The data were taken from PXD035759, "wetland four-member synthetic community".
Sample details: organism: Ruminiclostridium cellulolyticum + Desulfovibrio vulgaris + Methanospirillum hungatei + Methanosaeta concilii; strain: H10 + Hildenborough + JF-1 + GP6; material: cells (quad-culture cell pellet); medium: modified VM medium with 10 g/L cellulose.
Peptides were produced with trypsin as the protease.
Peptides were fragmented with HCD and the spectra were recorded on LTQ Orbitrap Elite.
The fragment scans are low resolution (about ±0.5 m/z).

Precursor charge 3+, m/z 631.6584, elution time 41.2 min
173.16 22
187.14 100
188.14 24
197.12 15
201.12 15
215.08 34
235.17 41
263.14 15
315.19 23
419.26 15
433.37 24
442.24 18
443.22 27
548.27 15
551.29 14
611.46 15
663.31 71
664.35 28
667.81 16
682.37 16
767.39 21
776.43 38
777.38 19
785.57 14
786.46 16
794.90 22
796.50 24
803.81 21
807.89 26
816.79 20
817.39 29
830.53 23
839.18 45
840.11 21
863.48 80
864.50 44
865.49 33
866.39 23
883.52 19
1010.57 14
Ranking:
#1 VPVTATLNSFSIDENTGK (near certain, 99%)
Mods: none; Calculated monoisotopic mass: 1891.9527 Da; Share of listed intensity explained: 52%; Bond coverage: 10 of 17; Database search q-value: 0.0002; Protein match: Basal-body rod modification protein FlgD (Ccel_2044, B8I3P7); Order not fixed by the main ion series: V1-P2, V3-L7, T16-K18
Fragment annotation: 187.14 (y2-NH3); 197.12 (b2); 419.26 (y4); 433.37 (b9-H2O++); 442.24 (b9++); 548.27 (y5); 551.29 (b6-H2O); 663.31 (y6); 664.35 (y6 M+1); 682.37 (b7); 776.43 (y7); 777.38 (y7 M+1); 794.90 (b15++); 796.50 (b8); 863.48 (y8); 864.50 (y8 M+1); 883.52 (b9); 1010.57 (y9)